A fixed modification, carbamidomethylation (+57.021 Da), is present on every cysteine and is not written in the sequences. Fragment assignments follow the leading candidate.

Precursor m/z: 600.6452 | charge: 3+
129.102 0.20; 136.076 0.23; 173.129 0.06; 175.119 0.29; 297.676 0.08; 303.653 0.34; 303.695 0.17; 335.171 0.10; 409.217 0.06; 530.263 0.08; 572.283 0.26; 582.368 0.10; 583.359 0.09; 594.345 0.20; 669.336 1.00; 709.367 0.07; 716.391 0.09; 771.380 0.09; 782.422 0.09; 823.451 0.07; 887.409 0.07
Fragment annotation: 175.12 (y1), 409.22 (y3), 572.28 (y4), 669.34 (y5), 335.17 (y5²⁺), 782.42 (y6), 530.26 (b5-H2O), 887.41 (b8-H2O), 173.13 (a2), 136.08 (immonium Y)
Peptide call: TVVM[Oxidation]TVEELLPYSFR - highly likely, 90%
Mods: oxidation on M4
Theoretical neutral mass: 1798.9175 Da
Intensity explained: 60%
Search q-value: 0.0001
Neutral mass: 1798.914 Da
Order taken from the database: T1-L9, S13-F14

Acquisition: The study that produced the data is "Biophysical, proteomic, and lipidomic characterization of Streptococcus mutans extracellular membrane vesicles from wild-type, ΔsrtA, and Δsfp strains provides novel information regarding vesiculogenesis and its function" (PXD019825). Sample origin: Streptococcus mutans serotype C. Experimental condition: material: cytoplasmic membrane; medium: Terleckyj defined medium; genotype: wild type. The sample was digested using trypsin. MS/MS acquired on Q Exactive HF.